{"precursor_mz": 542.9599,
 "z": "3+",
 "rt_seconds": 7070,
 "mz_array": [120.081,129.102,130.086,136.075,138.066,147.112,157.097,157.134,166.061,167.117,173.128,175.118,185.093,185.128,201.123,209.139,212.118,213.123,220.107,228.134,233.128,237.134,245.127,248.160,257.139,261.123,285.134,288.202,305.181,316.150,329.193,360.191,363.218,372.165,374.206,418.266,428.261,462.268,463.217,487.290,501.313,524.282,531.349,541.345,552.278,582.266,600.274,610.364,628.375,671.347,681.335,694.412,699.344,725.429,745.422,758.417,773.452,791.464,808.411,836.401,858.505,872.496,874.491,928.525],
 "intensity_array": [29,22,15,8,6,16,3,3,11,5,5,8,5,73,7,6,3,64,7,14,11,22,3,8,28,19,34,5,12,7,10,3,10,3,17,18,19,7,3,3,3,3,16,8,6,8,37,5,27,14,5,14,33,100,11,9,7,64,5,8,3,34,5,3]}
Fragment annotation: 147.112: y_1 +K; 248.160: y_2 +T; 305.181: y_3 +G; 418.266: y_4 +L; 531.349: y_5 +I; 694.412: y_6 +Y; 791.464: y_7 +P; 928.525: y_8 +H; 285.134: b_2 +HF; 372.165: b_3 +S; 600.274: b_5 +LD; 699.344: b_6 +V; 836.401: b_7 +H; 129.102: y_1-H2O; 130.086: y_1-NH3; 201.123: y_4-NH3++; 773.452: y_7-H2O; 582.266: b_5-H2O; 681.335: b_6-H2O; 257.139: a_2; 671.347: a_6; 808.411: a_7; 316.150: internal SLD; 374.206: internal PYI; 463.217: internal FSLD; 487.290: internal PYIL; 120.081: imm(F); 136.075: imm(Y)
Peptide candidates: {"HFSLDVHPYILGTK": "99%"}
Mods: none | Elemental formula: C77H115N19O20 | Monoisotopic mass: 1625.8566 Da | Precursor mass error: +0.8 ppm | Share of listed intensity explained: 45% | Taxon: Mus musculus

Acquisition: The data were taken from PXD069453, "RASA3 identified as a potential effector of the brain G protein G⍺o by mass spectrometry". In terms of species, the sample is from Mus musculus. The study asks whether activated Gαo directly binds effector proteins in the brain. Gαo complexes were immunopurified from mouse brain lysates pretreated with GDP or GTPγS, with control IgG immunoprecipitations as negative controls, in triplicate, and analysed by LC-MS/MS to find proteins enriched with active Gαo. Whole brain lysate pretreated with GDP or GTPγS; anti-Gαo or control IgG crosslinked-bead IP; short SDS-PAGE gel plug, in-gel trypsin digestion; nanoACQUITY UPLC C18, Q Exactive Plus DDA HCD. Experimental condition: material: whole brain lysate immunoprecipitate; treatment: anti-Gαo IP, GDP; dose: 100 µM nucleotide; extract: gel plug in-gel tryptic digest. Protein digestion was performed with trypsin. The spectra come from Q Exactive Plus, and fragmentation was by HCD.